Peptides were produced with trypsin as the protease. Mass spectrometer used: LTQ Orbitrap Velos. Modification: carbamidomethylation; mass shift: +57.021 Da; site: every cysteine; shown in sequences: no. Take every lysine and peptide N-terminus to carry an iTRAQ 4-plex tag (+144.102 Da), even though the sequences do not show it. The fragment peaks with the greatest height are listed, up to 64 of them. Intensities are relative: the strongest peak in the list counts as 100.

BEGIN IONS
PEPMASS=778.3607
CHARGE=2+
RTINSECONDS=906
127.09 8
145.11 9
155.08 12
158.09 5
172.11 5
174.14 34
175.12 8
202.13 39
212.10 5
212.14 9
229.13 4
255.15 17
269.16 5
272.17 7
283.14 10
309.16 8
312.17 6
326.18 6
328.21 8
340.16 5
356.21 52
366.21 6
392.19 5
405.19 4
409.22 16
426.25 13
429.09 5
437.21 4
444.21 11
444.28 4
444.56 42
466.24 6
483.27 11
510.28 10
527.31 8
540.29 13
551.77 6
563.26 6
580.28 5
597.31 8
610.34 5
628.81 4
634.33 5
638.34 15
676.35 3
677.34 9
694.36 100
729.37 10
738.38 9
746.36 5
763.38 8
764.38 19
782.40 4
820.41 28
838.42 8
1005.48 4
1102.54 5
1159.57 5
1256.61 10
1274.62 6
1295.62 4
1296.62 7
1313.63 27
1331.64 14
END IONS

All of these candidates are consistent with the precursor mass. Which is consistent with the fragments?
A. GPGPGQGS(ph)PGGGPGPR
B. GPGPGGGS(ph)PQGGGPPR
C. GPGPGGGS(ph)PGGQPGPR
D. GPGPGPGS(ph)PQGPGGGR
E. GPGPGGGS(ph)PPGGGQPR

Final answer: A, GPGPGQGS(ph)PGGGPGPR. b and y ions matched to peaks: 11 for A, 8 for B, 6 for C, 4 for D and 5 for E.

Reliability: 99%
Peak assignments: y1 = 175.12 | y2 = 272.17 | y4 = 426.25 | y5 = 483.27 | y6 = 540.29 | y7 = 597.31 | y8 = 694.36 | b1 = 202.13 | b3 = 356.21 | b5 = 510.28 | b6 = 638.34 | y1-NH3 = 158.09 | y2-NH3 = 255.15 | y3-NH3 = 312.17 | y4-NH3 = 409.22 | y5-NH3 = 466.24 | y7-NH3 = 580.28 | y9-H3PO4 = 763.38 | y10-H3PO4 = 820.41 | y12-H3PO4 = 1005.48 | y13-H3PO4 = 1102.54 | y13-H3PO4^2+ = 551.77 | y14-H3PO4 = 1159.57 | y15-H3PO4 = 1256.61 | y15-H3PO4^2+ = 628.81 | b7-H2O = 677.34 | b8-H3PO4 = 764.38 | a1 = 174.14 | a3 = 328.21 | a6 = 610.34 | parent-H3PO4^2+ = 729.37 | int(PG-CO) = 127.09 | int(PG) = 155.08 | int(GPG) = 212.10 | int(PGQ) = 283.14 | int(PGPG) = 309.16 | int(GPGQ) = 340.16 | int(PGPGQ) = 437.21 | whole tag = 145.11